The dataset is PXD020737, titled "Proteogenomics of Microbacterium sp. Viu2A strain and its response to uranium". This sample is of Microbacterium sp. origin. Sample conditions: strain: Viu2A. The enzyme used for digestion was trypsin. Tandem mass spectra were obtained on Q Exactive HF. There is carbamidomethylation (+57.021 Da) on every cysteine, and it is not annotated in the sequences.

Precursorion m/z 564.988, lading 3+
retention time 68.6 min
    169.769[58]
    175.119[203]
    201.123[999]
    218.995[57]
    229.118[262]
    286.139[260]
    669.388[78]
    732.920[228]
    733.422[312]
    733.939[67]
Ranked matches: {"DLGASLGVGGHLTALRR": "tentative, 60%", "none of these": "tentative, 40%"}
Peak labels: 175.119 y1, 732.920 y15 2+, 229.118 b2, 286.139 b3, 201.123 a2, 733.422 y15 2+ isotope